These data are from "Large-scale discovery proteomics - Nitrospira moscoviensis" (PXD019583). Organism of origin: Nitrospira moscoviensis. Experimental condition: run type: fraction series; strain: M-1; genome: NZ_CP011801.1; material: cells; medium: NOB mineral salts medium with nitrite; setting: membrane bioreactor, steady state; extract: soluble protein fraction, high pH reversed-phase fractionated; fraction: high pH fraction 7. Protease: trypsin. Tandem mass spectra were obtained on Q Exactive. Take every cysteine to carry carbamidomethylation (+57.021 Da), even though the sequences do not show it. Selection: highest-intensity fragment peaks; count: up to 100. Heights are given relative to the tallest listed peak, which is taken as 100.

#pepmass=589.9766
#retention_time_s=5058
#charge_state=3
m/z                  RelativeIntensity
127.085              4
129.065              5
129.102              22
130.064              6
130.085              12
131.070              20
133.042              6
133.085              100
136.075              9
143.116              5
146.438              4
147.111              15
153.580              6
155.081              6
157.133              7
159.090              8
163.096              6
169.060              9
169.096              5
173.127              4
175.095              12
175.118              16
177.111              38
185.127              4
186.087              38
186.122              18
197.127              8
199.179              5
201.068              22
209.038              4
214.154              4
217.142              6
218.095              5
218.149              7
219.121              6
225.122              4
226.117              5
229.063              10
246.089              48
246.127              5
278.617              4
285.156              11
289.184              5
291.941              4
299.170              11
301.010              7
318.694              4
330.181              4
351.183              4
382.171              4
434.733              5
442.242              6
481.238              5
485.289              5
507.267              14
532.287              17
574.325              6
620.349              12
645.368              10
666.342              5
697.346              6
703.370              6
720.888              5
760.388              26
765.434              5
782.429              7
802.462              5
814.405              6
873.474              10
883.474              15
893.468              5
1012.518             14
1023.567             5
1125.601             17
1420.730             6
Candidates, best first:
  MNVGQILETHLGWAAK 99%
Modifications: none | Cleavages seen: 10 of 15 | Protein: DNA-directed RNA polymerase subunit beta (rpoB, A0A0K2GAJ6) | Protein positions: 1135-1150 | Organism: Nitrospira moscoviensis | Neutral mass: 1766.908 Da
Fragment assignments:
mz,ion
129.10,y(1)-H2O
130.09,y(1)-NH3
147.11,y(1)
159.09,Imm-W
218.10,a(2)
218.15,y(2)
229.06,b(2)-NH3
246.09,b(2)
285.16,VGQ internal
289.18,y(3)
299.17,GQI internal
442.24,y(8)^2+
481.24,LETH internal
532.29,y(5)
645.37,y(6)
782.43,y(7)
883.47,y(8)
1012.52,y(9)
1125.60,y(10)
Likely interfering peptide: HGLQAILCIGESLAQR (3+, m/z 589.32): y(1) 175.12, b(5) 507.27, y(5) 574.33, b(6) 620.35, y(6) 703.37, y(7) 760.39, y(8) 873.47, b(8) 893.47